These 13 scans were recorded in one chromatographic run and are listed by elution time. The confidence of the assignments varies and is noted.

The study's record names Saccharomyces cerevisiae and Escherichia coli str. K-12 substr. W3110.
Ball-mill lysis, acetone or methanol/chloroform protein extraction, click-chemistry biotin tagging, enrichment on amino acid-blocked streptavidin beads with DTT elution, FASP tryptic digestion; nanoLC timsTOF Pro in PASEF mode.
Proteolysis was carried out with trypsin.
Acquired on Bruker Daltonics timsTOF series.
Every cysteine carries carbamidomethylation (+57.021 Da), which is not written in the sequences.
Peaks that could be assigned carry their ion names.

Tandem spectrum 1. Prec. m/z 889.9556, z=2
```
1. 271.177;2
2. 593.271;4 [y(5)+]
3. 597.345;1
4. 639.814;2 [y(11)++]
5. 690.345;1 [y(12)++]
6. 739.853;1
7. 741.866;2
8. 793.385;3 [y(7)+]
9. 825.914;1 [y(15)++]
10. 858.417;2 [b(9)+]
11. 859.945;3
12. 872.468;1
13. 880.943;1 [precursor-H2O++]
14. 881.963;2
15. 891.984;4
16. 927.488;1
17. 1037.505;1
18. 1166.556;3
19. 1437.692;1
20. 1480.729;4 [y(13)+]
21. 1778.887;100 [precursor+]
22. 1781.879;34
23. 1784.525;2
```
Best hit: AGGITTLEDKSLGCTQK (prob. 0.90)
Precursor mass error: +4.9 ppm | Bonds covered: 7 of 16 | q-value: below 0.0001 | Precursor neutral mass: 1777.897 Da | Residues the ladder does not order: A1-G2, G3-I4, L7-D9, S11-L12, G13-K17

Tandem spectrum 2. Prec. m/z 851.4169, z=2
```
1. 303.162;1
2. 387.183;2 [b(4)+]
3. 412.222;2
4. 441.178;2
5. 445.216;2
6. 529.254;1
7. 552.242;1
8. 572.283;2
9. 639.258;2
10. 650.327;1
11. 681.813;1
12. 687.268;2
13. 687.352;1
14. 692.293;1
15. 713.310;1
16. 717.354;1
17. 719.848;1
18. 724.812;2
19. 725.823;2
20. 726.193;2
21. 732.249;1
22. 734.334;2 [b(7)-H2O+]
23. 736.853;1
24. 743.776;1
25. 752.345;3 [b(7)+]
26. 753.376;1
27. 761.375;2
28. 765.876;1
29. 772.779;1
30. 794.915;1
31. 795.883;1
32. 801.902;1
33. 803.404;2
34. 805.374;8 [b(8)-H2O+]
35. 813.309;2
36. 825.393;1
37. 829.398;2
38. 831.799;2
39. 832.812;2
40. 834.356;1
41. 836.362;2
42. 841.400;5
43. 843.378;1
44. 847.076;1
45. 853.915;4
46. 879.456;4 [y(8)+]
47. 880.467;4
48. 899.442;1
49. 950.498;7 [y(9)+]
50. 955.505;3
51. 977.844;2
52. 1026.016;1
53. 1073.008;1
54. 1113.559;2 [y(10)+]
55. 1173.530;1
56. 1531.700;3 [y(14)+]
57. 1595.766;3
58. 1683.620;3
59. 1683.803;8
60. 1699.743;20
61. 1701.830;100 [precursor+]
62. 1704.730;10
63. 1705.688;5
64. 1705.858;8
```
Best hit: IGTDTTYAPFSSKDAK (prob. 0.90)
Precursor mass error: -3.8 ppm | Bonds covered: 5 of 15 | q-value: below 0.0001 | Precursor neutral mass: 1700.819 Da | Residues the ladder does not order: I1-G2, T3-D4, P9-K16

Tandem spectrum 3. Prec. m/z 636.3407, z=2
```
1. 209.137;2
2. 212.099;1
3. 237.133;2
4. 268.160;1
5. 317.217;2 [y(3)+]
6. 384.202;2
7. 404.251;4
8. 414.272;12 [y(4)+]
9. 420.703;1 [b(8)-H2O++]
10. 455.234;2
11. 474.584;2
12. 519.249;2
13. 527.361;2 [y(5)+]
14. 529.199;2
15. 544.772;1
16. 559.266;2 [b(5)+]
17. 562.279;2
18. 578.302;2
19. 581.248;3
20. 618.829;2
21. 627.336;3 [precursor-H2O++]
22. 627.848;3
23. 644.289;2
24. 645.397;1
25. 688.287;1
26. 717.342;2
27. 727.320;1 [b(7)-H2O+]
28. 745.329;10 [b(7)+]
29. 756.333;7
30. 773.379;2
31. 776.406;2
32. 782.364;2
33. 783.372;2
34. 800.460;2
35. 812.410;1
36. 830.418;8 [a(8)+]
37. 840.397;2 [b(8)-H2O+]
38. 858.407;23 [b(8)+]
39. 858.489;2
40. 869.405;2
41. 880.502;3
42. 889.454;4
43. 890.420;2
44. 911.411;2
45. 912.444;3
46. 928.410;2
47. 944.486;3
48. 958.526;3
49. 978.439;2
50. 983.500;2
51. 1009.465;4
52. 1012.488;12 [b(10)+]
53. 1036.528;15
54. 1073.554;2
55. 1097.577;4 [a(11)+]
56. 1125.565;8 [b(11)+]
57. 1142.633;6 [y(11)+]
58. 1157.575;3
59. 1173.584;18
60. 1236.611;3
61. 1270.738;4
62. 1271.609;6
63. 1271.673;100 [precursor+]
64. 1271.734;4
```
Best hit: EAAMRGEIPGLK (prob. 0.99)
Precursor mass error: -2.8 ppm | Bonds covered: 7 of 11 | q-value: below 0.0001 | Precursor neutral mass: 1270.667 Da | Residues the ladder does not order: A2-R5, G6-E7

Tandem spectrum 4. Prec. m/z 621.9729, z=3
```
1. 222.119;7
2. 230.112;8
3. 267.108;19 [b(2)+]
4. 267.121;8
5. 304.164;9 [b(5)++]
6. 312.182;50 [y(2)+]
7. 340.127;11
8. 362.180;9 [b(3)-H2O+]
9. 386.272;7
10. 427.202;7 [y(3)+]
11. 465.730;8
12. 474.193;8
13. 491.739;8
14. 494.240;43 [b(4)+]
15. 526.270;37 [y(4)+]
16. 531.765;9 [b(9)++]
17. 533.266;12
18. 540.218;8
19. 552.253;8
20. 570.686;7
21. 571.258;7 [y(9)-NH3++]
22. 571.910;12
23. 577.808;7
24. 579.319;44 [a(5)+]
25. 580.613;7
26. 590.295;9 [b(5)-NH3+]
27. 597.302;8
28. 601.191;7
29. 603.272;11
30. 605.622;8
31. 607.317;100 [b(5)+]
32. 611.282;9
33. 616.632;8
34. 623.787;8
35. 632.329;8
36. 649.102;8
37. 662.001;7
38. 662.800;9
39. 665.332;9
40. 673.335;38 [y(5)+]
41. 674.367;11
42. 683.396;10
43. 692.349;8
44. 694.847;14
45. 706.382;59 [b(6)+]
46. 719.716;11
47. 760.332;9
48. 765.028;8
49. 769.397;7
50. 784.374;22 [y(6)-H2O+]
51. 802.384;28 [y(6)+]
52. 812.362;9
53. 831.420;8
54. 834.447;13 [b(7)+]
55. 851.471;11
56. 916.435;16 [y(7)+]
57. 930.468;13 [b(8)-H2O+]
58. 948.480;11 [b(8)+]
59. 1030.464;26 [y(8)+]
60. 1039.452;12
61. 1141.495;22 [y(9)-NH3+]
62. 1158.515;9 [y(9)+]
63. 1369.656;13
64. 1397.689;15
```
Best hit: HELNIVQNNEFVDHR (prob. 0.99)
Precursor mass error: -2.9 ppm | Bonds covered: 11 of 14 | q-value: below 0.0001 | Precursor neutral mass: 1862.897 Da | Residues the ladder does not order: H1-E2, L3-N4, H14-R15

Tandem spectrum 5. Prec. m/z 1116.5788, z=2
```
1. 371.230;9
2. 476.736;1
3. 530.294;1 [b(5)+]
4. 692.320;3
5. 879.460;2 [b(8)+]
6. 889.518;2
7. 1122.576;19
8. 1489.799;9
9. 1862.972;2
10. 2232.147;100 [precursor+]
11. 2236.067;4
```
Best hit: SKQVSFTTPYYENSAVVIAK (prob. 0.60)
Precursor neutral mass: 2231.143 Da

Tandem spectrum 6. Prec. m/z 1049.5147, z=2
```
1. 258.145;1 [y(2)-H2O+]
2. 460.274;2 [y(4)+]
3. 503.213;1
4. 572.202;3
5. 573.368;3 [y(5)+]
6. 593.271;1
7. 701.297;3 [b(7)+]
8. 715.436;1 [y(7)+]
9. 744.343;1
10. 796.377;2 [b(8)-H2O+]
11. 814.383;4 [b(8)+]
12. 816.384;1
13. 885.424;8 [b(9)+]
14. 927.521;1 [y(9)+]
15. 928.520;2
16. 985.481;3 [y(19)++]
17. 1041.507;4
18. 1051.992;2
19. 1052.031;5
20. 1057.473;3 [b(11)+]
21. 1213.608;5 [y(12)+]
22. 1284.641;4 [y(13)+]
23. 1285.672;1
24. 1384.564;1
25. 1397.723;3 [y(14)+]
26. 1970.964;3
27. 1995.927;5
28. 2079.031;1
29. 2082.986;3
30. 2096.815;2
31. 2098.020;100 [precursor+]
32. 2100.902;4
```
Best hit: GAQNGCIIAGDNPDAALALEK (prob. 0.90)
Precursor mass error: -0.6 ppm | Bonds covered: 9 of 20 | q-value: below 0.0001 | Precursor neutral mass: 2097.015 Da | Residues the ladder does not order: G1-A2, Q3-I7, G10-D11, P13-D14, A18-K21

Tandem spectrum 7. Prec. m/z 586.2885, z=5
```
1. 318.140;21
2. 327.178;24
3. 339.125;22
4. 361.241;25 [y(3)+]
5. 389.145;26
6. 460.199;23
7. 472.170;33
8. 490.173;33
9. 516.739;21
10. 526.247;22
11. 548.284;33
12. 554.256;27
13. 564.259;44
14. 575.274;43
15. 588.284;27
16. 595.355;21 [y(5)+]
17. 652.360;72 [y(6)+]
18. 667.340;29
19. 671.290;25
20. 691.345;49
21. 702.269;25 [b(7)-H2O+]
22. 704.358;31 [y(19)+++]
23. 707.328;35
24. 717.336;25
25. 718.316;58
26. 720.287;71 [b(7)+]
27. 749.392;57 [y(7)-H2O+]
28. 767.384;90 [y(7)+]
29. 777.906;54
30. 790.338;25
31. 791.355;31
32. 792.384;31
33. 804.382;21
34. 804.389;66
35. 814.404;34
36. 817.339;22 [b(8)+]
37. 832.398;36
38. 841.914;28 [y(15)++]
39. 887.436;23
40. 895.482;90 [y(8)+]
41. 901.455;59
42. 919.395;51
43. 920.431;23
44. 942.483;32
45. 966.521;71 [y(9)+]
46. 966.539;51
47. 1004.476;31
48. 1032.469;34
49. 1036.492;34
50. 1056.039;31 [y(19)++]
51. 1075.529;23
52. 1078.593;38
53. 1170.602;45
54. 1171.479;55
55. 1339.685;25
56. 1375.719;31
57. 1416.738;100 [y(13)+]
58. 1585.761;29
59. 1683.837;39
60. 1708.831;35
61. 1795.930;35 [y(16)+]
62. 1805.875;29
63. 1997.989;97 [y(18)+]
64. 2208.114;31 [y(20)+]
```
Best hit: MVGTTDDPIDSLEHHAEIAKDGSFTIK (prob. 0.90)
Precursor mass error: +1.5 ppm | Bonds covered: 12 of 26 | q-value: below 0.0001 | Precursor neutral mass: 2926.406 Da | Residues the ladder does not order: M1-D7, D10-S11, E13-H14, H15-I18, S23-F24, T25-K27

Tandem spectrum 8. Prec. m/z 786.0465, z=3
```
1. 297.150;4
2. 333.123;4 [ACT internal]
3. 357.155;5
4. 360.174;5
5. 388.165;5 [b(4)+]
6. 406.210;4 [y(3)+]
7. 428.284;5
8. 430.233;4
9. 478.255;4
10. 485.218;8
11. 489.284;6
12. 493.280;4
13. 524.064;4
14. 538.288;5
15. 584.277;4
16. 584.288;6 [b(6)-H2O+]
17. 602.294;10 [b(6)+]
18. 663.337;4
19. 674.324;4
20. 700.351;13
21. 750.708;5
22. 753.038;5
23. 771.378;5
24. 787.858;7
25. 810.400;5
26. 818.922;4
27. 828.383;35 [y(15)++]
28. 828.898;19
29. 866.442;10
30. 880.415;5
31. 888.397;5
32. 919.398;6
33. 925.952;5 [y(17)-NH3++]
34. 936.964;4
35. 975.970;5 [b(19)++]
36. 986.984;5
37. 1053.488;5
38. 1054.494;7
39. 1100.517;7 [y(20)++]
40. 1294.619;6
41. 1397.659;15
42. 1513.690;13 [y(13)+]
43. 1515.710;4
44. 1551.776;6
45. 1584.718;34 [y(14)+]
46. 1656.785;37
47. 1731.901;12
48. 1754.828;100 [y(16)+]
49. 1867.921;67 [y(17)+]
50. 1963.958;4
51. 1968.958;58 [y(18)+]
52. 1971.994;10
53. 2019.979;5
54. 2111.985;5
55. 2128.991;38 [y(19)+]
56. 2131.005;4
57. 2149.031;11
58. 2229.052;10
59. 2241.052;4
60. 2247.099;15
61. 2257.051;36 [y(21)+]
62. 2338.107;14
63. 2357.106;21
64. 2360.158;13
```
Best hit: VGACTLVAADSETVDRAFSQMK (prob. 0.90)
Precursor mass error: -0.9 ppm | Bonds covered: 10 of 21 | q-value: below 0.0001 | Precursor neutral mass: 2355.118 Da | Residues the ladder does not order: D10-S19, Q20-K22

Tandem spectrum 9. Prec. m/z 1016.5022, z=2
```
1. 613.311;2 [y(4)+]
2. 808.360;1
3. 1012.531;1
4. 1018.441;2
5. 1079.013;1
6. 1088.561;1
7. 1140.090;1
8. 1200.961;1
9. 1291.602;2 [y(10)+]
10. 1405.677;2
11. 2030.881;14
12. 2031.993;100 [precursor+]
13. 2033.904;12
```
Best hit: AIEEGKLESFVTDFYQR (prob. 0.60)
Precursor neutral mass: 2030.990 Da

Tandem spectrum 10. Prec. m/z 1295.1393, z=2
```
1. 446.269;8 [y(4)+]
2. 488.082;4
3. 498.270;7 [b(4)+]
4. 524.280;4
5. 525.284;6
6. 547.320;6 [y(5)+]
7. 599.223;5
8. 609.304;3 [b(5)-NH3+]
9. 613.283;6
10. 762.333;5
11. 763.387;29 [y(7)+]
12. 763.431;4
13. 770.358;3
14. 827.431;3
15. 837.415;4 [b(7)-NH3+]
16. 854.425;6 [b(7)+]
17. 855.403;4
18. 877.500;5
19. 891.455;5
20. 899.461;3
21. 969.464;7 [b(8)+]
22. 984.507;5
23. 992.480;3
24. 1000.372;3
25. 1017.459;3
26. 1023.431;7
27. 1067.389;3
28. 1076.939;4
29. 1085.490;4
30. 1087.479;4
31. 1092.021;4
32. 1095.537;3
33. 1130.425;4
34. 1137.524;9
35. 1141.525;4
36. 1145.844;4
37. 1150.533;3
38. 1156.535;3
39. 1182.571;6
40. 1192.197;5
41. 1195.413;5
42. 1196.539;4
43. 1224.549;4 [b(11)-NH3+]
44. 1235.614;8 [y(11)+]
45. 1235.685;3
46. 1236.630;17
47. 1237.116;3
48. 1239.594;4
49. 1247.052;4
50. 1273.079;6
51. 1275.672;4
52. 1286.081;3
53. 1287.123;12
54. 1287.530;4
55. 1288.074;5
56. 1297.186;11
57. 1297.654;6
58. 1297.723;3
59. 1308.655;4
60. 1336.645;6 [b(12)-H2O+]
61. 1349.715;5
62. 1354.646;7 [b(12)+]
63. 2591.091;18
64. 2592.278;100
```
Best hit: IQQQQDIDNGTLPDFISETASIR (prob. 0.90)
Precursor mass error: -3.0 ppm | Bonds covered: 7 of 22 | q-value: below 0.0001 | Precursor neutral mass: 2588.264 Da | Residues the ladder does not order: I1-Q4, Q5-I7, N9-L12, P13-I16, S17-E18, A20-R23

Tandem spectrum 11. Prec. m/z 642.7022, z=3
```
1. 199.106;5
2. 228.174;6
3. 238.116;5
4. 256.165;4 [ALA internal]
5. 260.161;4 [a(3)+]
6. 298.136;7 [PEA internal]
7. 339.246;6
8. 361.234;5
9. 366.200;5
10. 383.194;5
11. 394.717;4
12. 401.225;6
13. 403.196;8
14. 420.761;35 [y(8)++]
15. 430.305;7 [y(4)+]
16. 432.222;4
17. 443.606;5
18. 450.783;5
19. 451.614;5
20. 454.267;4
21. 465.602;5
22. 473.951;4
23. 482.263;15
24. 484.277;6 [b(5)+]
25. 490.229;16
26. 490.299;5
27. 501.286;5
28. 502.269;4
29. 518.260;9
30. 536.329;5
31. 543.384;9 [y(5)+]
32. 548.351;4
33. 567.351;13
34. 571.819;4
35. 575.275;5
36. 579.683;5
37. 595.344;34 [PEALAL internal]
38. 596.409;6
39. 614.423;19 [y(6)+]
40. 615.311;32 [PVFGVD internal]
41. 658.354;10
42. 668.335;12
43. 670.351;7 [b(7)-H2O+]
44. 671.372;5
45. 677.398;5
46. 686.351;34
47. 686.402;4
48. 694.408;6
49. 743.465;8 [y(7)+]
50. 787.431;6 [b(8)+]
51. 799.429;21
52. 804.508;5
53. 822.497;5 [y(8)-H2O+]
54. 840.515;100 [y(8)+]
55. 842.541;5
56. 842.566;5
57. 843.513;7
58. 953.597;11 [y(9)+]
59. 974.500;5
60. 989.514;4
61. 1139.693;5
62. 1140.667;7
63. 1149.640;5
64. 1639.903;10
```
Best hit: SSIPVFGVDALPEALALVK (prob. 0.90)
Precursor mass error: -1.3 ppm | Bonds covered: 8 of 18 | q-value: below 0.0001 | Precursor neutral mass: 1925.085 Da | Residues the ladder does not order: S1-V5, F6-V8, D9-A10, A16-K19

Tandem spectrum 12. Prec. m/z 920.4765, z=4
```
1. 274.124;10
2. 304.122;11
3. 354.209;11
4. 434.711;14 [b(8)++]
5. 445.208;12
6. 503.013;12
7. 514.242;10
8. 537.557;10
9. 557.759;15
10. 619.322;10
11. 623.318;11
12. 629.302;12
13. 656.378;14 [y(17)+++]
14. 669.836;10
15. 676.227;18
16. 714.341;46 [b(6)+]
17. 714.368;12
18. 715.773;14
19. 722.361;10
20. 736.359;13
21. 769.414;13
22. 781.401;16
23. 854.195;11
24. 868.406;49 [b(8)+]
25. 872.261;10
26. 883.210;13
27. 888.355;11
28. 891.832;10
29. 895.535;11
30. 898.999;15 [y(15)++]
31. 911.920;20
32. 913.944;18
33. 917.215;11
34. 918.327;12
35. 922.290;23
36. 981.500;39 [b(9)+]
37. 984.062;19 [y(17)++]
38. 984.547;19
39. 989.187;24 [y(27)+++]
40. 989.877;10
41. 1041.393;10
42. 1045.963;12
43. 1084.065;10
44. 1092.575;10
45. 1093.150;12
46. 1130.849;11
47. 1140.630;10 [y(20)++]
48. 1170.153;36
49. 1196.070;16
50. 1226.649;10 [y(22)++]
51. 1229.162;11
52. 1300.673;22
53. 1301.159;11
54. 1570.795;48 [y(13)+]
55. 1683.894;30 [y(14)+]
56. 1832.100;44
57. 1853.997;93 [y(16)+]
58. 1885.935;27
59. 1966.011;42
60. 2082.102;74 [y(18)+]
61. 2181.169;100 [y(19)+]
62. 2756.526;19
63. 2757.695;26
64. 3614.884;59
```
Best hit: VRDDDIPGLVM[Oxidation]DGVVDLGIIGENVLEEELLNRR (prob. 0.90)
Precursor mass error: -4.5 ppm | Bonds covered: 12 of 32 | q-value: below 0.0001 | Precursor neutral mass: 3677.877 Da | Residues the ladder does not order: V1-I6, P7-G8, V10-M11, D12-G13, G21-R33

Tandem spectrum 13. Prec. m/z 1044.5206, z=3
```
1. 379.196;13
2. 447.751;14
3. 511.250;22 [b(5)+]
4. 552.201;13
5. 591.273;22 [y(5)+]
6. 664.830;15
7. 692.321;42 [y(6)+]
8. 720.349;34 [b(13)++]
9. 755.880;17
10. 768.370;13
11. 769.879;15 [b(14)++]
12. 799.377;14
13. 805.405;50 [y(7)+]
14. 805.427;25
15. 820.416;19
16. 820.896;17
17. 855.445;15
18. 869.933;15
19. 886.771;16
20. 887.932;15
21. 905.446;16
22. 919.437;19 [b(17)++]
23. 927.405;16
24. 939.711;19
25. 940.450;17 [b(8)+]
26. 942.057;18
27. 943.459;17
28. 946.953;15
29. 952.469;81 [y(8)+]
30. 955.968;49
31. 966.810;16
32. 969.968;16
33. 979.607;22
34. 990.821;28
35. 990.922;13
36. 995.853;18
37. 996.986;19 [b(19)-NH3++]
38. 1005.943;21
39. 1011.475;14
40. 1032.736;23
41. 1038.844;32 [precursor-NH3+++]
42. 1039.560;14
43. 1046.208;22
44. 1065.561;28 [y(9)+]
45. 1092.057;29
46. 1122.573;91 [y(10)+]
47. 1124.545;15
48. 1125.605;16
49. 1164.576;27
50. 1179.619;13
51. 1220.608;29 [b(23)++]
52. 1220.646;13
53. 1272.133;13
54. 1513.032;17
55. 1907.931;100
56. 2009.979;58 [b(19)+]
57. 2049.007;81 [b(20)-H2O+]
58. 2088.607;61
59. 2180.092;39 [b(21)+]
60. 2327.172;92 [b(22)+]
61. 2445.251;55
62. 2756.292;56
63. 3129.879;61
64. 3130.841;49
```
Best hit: DPANLKWDEVGVDVVAEATGLFLTDETAR (prob. 0.90)
Precursor mass error: -1.9 ppm | Bonds covered: 11 of 28 | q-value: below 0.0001 | Precursor neutral mass: 3130.540 Da | Residues the ladder does not order: D1-L5, K6-D8, E9-D13, V15-E17, A18-T19, D25-R29